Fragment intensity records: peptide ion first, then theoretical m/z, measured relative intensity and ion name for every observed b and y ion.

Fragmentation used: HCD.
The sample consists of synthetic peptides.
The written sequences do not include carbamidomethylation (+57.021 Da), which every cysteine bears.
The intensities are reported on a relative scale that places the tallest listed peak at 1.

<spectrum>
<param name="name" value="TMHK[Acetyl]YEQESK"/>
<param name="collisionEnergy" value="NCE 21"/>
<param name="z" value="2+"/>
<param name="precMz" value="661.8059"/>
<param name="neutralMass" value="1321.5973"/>
<m_z>147.113 233.095 234.145 363.187 370.154 491.246 540.260 545.237 545.762 611.282 620.289 703.323 783.352 832.366 953.457 960.424 1089.467 1090.516 1176.499</m_z>
<ab>0.04 0.03 0.15 0.02 0.14 0.06 0.12 0.01 1.00 0.06 0.05 0.04 0.16 0.05 0.15 0.03 0.13 0.13 0.04</ab>
<ann>"y1" "b2" "y2" "y3" "b3" "y4" "b4" "b8++" "y8++" "y9++" "y5" "b5" "y6" "b6" "y7" "b7" "b8" "y8" "b9"</ann>
</spectrum>

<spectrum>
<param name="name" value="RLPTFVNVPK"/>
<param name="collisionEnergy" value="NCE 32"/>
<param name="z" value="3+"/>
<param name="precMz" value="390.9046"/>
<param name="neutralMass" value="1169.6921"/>
<m_z>147.113 244.166 270.192 278.676 343.234 367.245 457.277 468.293 556.345 615.361 703.414 714.430 828.473</m_z>
<ab>0.13 1.00 0.49 0.02 0.08 0.02 0.19 0.38 0.21 0.32 0.05 0.03 0.02</ab>
<ann>"y1" "y2" "b2" "y5++" "y3" "b3" "y4" "b4" "y5" "b5" "y6" "b6" "b7"</ann>
</spectrum>

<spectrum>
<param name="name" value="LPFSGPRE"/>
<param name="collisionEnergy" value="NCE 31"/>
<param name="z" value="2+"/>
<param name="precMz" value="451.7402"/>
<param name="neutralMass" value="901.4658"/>
<m_z>211.144 358.213 395.198 401.214 458.236 545.268 692.336 789.389</m_z>
<ab>0.09 0.02 0.60 0.04 0.17 0.87 1.00 0.34</ab>
<ann>"b2" "b3" "y7++" "y3" "y4" "y5" "y6" "y7"</ann>
</spectrum>